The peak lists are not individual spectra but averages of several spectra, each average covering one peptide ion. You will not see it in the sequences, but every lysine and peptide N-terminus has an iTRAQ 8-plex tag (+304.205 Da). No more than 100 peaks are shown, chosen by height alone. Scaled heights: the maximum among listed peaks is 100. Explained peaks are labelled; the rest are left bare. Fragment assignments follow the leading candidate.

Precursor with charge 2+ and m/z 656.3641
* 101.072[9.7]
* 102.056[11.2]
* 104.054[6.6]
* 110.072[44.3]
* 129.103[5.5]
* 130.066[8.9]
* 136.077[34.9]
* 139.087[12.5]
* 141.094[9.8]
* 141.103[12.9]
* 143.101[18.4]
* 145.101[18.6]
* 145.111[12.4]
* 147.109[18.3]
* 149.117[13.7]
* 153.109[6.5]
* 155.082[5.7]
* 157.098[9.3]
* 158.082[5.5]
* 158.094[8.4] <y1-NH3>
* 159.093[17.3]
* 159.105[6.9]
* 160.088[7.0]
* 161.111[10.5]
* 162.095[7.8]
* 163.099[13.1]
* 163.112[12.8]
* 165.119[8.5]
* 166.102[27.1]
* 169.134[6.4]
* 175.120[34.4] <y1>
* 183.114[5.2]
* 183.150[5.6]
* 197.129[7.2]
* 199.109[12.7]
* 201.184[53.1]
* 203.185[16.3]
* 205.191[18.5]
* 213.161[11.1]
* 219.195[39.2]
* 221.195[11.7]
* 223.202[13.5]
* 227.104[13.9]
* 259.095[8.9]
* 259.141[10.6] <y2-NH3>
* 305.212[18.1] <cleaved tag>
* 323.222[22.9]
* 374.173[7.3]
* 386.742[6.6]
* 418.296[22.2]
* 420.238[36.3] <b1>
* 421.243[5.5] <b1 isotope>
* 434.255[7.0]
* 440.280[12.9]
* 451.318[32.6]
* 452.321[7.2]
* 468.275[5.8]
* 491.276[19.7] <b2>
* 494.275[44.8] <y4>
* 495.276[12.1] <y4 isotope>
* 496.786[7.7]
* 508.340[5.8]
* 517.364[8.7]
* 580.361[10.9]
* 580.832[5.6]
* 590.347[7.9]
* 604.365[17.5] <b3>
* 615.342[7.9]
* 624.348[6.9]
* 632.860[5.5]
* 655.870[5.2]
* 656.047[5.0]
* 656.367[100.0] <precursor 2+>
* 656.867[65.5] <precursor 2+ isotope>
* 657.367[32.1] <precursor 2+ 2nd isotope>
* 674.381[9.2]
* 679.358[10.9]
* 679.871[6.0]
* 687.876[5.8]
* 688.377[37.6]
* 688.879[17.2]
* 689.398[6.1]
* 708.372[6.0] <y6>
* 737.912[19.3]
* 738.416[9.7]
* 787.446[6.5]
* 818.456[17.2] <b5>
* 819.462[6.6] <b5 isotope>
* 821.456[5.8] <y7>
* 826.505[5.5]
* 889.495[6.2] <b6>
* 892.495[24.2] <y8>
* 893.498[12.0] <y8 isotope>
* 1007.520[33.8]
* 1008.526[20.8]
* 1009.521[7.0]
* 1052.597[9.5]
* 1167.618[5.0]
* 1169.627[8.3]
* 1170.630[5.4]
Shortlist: {"DAIVDAFTR": 0.99}
Mods: only the fixed ones
Formula: C51[13C]7H94N15[15N]O18
Bonds covered: 6 of 8
Species: Escherichia coli

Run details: organism=Escherichia coli. Fragmentation method: HCD.